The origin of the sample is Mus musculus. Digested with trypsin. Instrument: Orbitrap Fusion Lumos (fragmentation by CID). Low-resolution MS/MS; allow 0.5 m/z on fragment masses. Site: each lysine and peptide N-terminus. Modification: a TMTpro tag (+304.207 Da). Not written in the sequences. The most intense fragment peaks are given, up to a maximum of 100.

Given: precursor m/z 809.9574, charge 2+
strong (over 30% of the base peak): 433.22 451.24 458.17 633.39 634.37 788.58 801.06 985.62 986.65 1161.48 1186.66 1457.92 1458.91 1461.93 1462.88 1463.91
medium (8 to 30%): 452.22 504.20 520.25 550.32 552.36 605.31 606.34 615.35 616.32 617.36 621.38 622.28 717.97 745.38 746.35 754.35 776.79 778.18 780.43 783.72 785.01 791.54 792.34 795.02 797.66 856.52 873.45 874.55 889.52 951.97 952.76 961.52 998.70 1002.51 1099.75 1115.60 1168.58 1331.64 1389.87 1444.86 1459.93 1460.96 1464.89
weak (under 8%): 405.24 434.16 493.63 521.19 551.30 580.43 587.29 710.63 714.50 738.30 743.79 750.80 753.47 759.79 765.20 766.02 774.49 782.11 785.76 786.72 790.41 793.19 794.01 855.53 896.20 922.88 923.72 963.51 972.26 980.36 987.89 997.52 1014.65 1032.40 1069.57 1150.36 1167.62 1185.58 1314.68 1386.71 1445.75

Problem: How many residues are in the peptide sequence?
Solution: Residues: 12.

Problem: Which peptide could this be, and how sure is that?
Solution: QALEQSAEGLIR - near certain, 99%

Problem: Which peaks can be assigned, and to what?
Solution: precursor-H2O++ at 801.06, y11 at 1186.66, b1 at 433.22, b8 at 1161.48, y4 at 458.17, b4 at 746.35, y8 at 873.45, b3 at 617.36, y9 at 1002.51, y11-H2O at 1168.58, b2 at 504.20, b11 at 1444.86, y10 at 1115.60, y7 at 745.38, b10 at 1331.64, b5-H2O at 856.52, b6 at 961.52, b7 at 1032.40, a1 at 405.24, b7-H2O at 1014.65, y5 at 587.29, b1 isotope at 434.16, b10-NH3 at 1314.68, b11 isotope at 1445.75

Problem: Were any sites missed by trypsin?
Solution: None present.

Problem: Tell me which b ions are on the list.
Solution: b1, b2, b3, b4, b6, b7, b8, b10 and b11.

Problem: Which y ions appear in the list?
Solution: y4, y5, y7, y8, y9, y10 and y11.

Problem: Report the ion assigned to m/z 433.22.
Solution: m/z 433.22 is b1: the first residue (Q), charge 1+.